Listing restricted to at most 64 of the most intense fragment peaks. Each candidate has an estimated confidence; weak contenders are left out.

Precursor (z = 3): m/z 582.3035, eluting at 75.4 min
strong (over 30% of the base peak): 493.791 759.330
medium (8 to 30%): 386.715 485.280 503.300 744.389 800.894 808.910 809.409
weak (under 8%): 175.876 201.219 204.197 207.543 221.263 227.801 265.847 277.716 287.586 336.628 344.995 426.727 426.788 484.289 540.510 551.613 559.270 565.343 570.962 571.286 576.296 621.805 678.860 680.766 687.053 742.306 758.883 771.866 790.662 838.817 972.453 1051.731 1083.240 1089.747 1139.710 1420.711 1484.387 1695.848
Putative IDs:
#1 KEMGTPDVRIDTRLN (highly likely, 90%)
PTMs: none | Molecular formula: C72H125N23O25S | Calculated monoisotopic mass: 1743.8938 Da | Bonds covered: 5 of 14 | Protein: Large ribosomal subunit protein eL31 (RPL31, P62899) | Location: 55-69
Peak identities:
- 484.289: DVRI internal
- 485.280: y4-H2O
- 493.791: y8(2+)
- 503.300: y4
- 576.296: prec-H2O(3+)
- 621.805: b11(2+)
- 678.860: y12(2+)
- 742.306: b7-NH3
- 744.389: y13(2+)
- 759.330: b7
- 808.910: y14(2+)
- 809.409: y14(2+) 13C

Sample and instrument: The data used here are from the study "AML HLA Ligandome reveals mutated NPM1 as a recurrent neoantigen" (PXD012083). Sample source (organism): Homo sapiens. Experimental condition: material: peripheral blood mononuclear cells; clinical group: acute myeloid leukemia; extract: HLA-bound peptides (immunoprecipitation). Digestion: none; peptides measured without protease treatment. Fragmentation by CID.